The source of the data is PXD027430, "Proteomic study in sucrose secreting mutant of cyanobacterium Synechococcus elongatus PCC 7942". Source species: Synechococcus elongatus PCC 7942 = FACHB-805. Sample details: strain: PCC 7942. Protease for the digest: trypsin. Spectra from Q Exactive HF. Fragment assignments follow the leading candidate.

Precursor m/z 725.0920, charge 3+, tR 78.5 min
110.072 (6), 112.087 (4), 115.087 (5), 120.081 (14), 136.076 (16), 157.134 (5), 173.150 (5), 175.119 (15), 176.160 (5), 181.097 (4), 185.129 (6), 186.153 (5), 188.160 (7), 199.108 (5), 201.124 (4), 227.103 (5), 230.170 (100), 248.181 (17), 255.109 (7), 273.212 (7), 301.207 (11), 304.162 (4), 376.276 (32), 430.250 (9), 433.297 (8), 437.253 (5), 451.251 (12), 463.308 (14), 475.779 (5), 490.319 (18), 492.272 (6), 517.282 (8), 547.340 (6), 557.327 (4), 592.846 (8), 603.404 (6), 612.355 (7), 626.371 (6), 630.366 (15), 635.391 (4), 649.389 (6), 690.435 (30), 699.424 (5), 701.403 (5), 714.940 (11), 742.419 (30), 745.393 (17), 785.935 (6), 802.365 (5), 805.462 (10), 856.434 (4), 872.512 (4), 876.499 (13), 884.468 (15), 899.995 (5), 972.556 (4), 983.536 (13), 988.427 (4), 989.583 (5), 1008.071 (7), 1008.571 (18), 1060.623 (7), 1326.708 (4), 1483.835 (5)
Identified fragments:
mz,ion
230.170,cleaved tag
376.276,y1
690.435,y4
742.419,b12²⁺
490.319,y2
745.393,b5
884.468,b6-NH3
630.366,b4
876.499,y6
983.536,b7-NH3
451.251,b6²⁺
714.940,y11²⁺
301.207,b1
805.462,y5
430.250,b2
592.846,b9²⁺
517.282,b3
1060.623,y8
612.355,b4-H2O
273.212,a1
785.935,b13²⁺
649.389,b10²⁺
492.272,b7-NH3²⁺
603.404,y3
185.129,int(IA)
989.583,y7
1483.835,b12
157.134,int(IA-CO)
872.512,y14²⁺
557.327,b8²⁺
112.087,R-NH3 immonium
972.556,y7-NH3
201.124,int(SL)
Interpretation: (tmt)-AESLDRVIAIADSLNK(tmt)
Match probability: 99%
Elemental formula: C89[13C]8H167N23[15N]2O30
Precursor error: +1.0 ppm
Explained intensity: 66%
Bonds covered: 14 of 15
From protein: Plastoquinone biosynthesis coenzyme/ Coq4 family protein (Synpcc7942_0304, Q31RI3)
Residues: 24-39
Measured neutral mass: 2172.254 Da
Order not shown by the fragments: V7-I8